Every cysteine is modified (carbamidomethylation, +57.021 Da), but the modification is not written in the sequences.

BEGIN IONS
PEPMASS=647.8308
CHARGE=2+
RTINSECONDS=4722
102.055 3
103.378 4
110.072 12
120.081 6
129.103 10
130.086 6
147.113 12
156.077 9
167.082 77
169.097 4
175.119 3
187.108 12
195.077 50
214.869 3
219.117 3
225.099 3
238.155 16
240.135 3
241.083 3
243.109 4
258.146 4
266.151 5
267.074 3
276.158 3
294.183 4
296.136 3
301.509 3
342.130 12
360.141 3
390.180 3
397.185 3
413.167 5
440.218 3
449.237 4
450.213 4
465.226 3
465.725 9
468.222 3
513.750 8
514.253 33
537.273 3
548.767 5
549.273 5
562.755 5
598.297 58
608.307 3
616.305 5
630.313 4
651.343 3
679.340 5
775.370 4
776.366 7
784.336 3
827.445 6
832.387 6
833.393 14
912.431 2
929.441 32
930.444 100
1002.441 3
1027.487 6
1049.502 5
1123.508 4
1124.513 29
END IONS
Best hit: ASHTAPQVLFSH (70%); or another sequence or form (30%)
Identified fragments:
imm H	110.07
imm F	120.08
y1	156.08
y2-H2O	225.10
y2	243.11
b3	296.14
y3	390.18
b4	397.19
b5-H2O	450.21
b5	468.22
b8-NH3	775.37
y7	827.45

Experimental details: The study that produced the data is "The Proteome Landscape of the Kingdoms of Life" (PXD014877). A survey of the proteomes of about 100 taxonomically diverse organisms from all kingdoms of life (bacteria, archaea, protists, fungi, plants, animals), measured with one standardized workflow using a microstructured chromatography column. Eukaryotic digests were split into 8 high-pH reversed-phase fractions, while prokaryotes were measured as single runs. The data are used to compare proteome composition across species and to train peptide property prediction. The sample: organism: Gallus gallus; fraction: high-pH fraction 7. The digestion used trypsin. The measurements used Q Exactive as the mass spectrometer and HCD for fragmentation.